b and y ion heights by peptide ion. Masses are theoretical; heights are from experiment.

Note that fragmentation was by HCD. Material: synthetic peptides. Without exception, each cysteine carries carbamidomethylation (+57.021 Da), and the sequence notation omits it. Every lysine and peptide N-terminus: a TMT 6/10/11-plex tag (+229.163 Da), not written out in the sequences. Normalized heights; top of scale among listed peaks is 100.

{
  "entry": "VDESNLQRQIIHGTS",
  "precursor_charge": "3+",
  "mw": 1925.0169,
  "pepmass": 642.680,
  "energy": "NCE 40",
  "peak_list": [[106.0499,3,"y(1)"],[207.0975,3,"y(2)"],[329.2386,8,"b(1)"],[401.1779,13,"y(4)"],[444.2656,19,"b(2)"],[573.3082,12,"b(3)"],[586.3171,37,"b(8)(2+)"],[633.8493,3,"y(11)(2+)"],[650.3464,75,"b(9)(2+)"],[660.3402,8,"b(4)"],[677.3653,2,"y(12)(2+)"],[706.8884,100,"b(10)(2+)"],[755.4046,3,"y(7)"],[763.4304,52,"b(11)(2+)"],[774.3831,19,"b(5)"],[831.9599,2,"b(12)(2+)"],[887.4672,6,"b(6)"],[1015.5258,4,"b(7)"],[1412.7695,2,"b(10)"]]
}

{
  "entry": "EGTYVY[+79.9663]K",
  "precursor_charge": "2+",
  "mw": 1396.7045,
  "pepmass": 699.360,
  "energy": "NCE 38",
  "peak_list": [[359.2128,85,"b(1)"],[376.2757,100,"y(1)"],[416.2343,44,"b(2)"],[517.2819,57,"b(3)"],[619.3054,62,"y(2)"],[680.3453,88,"b(4)"],[718.3738,34,"y(3)"],[779.4137,57,"b(5)"],[881.4371,50,"y(4)"],[982.4848,19,"y(5)"],[1039.5062,42,"y(6)"]]
}

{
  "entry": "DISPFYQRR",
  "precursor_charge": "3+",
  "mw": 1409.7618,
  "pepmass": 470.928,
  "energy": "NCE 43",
  "peak_list": [[166.1137,3,"y(2)(2+)"],[175.1190,72,"y(1)"],[311.6746,3,"y(4)(2+)"],[331.2201,3,"y(2)"],[345.1971,100,"b(1)"],[433.7352,15,"y(6)(2+)"],[458.2812,83,"b(2)"],[459.2786,15,"y(3)"],[477.2512,8,"y(7)(2+)"],[533.7933,15,"y(8)(2+)"],[545.3132,81,"b(3)"],[622.3420,5,"y(4)"],[769.4104,5,"y(5)"],[789.4344,7,"b(5)"],[866.4631,3,"y(6)"]]
}

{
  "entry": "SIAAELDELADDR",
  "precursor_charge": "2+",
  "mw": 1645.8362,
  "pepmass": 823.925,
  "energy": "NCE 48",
  "peak_list": [[175.1190,100,"y(1)"],[290.1459,98,"y(2)"],[317.2022,78,"b(1)"],[405.1729,5,"y(3)"],[430.2863,34,"b(2)"],[476.2100,3,"y(4)"],[501.3234,37,"b(3)"],[572.3605,22,"b(4)"],[589.2940,7,"y(5)"],[701.4031,22,"b(5)"],[718.3366,9,"y(6)"],[814.4872,2,"b(6)"],[929.5141,10,"b(7)"],[946.4476,1,"y(8)"],[1058.5568,2,"b(8)"]]
}

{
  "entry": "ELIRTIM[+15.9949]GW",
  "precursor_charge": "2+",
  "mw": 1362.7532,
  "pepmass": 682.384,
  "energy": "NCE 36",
  "peak_list": [[205.0972,86,"y(1)"],[262.1186,81,"y(2)"],[359.2128,100,"b(1)"],[371.2447,71,"b(4)(2+)"],[409.1540,33,"y(3)"],[421.7685,24,"b(5)(2+)"],[472.2969,100,"b(2)"],[478.3105,38,"b(6)(2+)"],[585.3809,95,"b(3)"],[1005.5550,43,"y(8)"]]
}

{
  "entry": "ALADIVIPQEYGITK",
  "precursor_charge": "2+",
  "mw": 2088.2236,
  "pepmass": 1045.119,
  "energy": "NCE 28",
  "peak_list": [[301.2073,6,"b(1)"],[376.2757,10,"y(1)"],[414.2914,8,"b(2)"],[477.3234,11,"y(2)"],[485.3285,11,"b(3)"],[582.8267,3,"y(8)(2+)"],[600.3555,38,"b(4)"],[647.4290,7,"y(4)"],[713.4395,25,"b(5)"],[810.4922,7,"y(5)"],[812.5079,47,"b(6)"],[925.5920,96,"b(7)"],[939.5349,4,"y(6)"],[1164.6462,100,"y(8)"],[1277.7302,17,"y(9)"],[1376.7987,10,"y(10)"],[1489.8827,9,"y(11)"],[1604.9097,3,"y(12)"]]
}